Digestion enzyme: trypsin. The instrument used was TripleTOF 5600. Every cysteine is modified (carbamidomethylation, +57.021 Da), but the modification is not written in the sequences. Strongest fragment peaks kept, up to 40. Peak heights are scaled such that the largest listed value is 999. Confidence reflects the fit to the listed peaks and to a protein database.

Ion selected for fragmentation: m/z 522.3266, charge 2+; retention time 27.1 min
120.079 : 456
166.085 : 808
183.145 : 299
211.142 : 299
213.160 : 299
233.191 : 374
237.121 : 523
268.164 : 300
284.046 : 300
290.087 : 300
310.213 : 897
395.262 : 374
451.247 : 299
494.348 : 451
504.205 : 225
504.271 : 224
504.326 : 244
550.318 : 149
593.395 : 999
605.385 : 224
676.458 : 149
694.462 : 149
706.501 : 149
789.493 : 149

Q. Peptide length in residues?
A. The peptide is 10 residues long.

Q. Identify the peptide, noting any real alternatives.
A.
* IAPIVVLTAF (99%)

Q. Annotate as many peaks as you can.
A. F immonium 120.079, y1 166.085, PI internal 211.142, IV internal 213.160, y2 237.121, b4 395.262, y4 451.247, y5 550.318, b6 593.395

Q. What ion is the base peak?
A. m/z 593.395: b6, the first 6 residues (IAPIVV), charge 1+.

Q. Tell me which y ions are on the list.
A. y1, y2, y4 and y5.

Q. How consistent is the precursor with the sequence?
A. Expected m/z 522.3286; deviation -3.8 ppm.